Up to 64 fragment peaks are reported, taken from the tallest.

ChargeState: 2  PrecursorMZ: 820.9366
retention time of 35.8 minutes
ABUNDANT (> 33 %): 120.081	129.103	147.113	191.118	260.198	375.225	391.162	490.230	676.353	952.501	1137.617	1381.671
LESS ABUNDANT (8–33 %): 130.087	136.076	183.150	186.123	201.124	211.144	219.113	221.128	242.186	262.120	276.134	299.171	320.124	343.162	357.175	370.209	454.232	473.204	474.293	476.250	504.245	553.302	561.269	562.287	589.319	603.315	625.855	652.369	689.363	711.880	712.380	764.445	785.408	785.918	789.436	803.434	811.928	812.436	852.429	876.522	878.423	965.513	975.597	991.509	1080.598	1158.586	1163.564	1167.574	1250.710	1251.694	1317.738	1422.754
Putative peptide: AFGDLGKYISDVDLK
Conf.: 99%
PTMs: none; Molecular formula: C75H117N17O24; Precursor error: +7.9 ppm; Matched intensity: 76%; Bond coverage: 14 of 14; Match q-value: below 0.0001; Protein match: Putative (R)-citramalate synthase CimA (cimA, Q6LYH3); Position in protein: 347-361; Order not fixed by the main ion series: none
Peak annotations: y1 (147.113), y2 (260.198), y3 (375.225), y4 (474.293), y5 (589.319), y6 (676.353), y7 (789.436), y8 (952.501), y9 (1080.598), y10 (1137.617), y11 (1250.710), y11^2 (625.855), y13 (1422.754), y13^2 (711.880), y14^2 (785.408), b2 (219.113), b3 (276.134), b4 (391.162), b5 (504.245), b6 (561.269), b7 (689.363), b8 (852.429), b9 (965.513), b11 (1167.574), b13 (1381.671), y1-H2O (129.103), y1-NH3 (130.087), y2-H2O (242.186), a2 (191.118), a5 (476.250), p-H2O^2 (811.928), internal GK (186.123), internal IS (201.124), internal FGD (320.124), internal GDLG (343.162), Imm-F (120.081), Imm-Y (136.076), y13^2 isotope (712.380), p-H2O^2 isotope (812.436)

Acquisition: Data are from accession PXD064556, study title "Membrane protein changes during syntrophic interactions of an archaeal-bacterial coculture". Species in the dataset: Nitratidesulfovibrio vulgaris str. Hildenborough and Methanococcus maripaludis S2. Stationary-phase cells pelleted, washed, sonicated in Tris; 100 µg protein reduced, alkylated and trypsin-digested by protein aggregation capture; peptides analysed by EASY nanoLC1000 with Orbitrap Exploris 480 MS/MS, label-free. Proteins were proteolysed with trypsin. Mass spectrometer Orbitrap Exploris 480, fragmentation HCD.